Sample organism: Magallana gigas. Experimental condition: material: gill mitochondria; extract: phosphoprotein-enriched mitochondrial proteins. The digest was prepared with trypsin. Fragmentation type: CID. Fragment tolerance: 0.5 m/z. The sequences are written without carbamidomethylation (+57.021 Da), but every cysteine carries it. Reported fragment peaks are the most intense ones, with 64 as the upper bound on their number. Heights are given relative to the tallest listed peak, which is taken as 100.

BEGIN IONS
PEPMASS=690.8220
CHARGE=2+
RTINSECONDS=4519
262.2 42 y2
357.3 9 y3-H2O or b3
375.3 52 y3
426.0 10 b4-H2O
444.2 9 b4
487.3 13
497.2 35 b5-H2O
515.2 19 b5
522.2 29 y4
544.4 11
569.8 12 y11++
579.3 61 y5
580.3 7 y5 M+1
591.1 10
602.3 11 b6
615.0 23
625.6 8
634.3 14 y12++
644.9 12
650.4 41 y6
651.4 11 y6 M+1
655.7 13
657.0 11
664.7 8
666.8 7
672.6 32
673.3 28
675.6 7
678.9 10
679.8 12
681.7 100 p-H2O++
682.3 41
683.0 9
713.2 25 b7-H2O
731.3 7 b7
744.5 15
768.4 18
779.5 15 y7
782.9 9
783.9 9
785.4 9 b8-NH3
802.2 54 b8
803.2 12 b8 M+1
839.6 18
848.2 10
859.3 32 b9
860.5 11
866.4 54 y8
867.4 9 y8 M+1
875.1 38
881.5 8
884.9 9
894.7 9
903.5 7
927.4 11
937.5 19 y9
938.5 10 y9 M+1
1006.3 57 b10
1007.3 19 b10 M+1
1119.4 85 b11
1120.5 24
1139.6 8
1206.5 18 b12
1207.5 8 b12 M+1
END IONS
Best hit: [Acetyl]-AENSASEAGFISR
Chance of being right: 99%
Modified residues: acetylation on the N-terminus; Elemental formula: C57H89N17O23; Theoretical neutral mass: 1379.6317 Da; Explained intensity: 66%; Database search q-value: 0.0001; Source protein: Cytochrome b5 heme-binding domain-containing protein (A0A8W8L5J0); Location: 2-14